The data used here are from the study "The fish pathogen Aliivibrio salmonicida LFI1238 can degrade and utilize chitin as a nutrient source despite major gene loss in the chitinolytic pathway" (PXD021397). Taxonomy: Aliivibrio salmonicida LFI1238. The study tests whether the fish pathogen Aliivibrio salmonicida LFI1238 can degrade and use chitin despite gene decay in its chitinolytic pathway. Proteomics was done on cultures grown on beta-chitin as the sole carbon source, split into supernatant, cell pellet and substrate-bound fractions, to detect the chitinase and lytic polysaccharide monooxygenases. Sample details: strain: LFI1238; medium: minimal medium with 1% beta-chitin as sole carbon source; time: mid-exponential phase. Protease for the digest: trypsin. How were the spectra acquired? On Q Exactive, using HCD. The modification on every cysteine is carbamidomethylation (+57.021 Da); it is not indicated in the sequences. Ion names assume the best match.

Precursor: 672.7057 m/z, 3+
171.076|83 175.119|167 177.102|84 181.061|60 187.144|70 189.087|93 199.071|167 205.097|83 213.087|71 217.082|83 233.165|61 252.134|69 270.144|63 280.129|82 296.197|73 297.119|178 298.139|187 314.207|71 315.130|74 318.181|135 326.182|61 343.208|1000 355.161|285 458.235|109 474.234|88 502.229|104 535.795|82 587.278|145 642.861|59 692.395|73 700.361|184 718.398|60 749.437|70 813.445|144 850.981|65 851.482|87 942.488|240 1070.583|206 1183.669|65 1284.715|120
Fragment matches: 175.119 y1 +R, 343.208 y3 +PA, 458.235 y4 +D, 587.278 y5 +E, 700.361 y6 +L, 813.445 y7 +L, 942.488 y8 +E, 1070.583 y9 +K, 535.795 y9++, 1183.669 y10 +I, 1284.715 y11 +T, 642.861 y11++, 692.395 y12++ +V, 850.981 y15++ +GFL, 217.082 b2 +ES, 326.182 y3-NH3, 199.071 b2-H2O, 298.139 b3-H2O, 355.161 b4-H2O, 502.229 b5-H2O, 189.087 a2, 177.102 int(GF-CO), 205.097 int(GF), 213.087 int(DP), 296.197 int(LVT-H2O), 314.207 int(LVT), 318.181 int(GFL), 851.482 y15++ 13C
Proposed sequence: ESVGFLVTIKELLEDPAR [high]
Precursor mass error: +0.7 ppm; Backbone bonds with an ion: 13 of 17; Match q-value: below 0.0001; Taxon: Aliivibrio salmonicida; Residues the ladder does not order: E1-S2, G4-L6, P16-A17